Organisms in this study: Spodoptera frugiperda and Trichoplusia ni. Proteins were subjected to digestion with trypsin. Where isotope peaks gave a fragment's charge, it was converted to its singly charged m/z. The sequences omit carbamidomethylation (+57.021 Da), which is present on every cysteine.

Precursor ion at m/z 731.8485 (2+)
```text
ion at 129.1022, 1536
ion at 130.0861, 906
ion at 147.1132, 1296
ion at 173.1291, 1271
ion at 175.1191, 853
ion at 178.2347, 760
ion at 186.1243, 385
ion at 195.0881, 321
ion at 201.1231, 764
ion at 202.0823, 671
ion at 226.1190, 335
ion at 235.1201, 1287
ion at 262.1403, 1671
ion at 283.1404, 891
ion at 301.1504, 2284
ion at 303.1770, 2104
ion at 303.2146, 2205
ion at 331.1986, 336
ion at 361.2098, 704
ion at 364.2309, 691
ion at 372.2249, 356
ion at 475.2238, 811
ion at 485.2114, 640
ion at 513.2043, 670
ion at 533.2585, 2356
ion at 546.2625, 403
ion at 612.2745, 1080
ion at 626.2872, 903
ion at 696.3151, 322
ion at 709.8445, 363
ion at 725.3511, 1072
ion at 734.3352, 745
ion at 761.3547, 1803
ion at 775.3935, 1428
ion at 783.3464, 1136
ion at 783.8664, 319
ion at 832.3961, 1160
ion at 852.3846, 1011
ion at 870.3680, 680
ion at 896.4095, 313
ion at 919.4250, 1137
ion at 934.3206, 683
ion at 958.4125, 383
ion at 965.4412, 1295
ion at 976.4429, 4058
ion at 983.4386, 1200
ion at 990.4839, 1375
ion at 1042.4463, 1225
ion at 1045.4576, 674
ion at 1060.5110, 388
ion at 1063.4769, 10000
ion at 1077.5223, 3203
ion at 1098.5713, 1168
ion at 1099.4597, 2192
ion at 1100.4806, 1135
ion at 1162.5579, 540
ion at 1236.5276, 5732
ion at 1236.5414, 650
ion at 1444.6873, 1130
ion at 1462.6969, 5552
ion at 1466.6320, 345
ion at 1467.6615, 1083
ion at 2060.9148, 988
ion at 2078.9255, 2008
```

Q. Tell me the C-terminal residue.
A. Arginine, i.e. R.

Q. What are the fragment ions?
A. {"y1": 175.12, "y2": 303.21, "y4": 533.26, "y9": 1042.45, "y10": 1099.46, "y11": 1236.53, "b3": 364.23, "b10": 1045.46, "y9-NH3++": 513.20, "prec": 1462.70}

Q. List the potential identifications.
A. IIHGSGYSDDDKR, 99%

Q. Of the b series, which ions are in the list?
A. b3 and b10.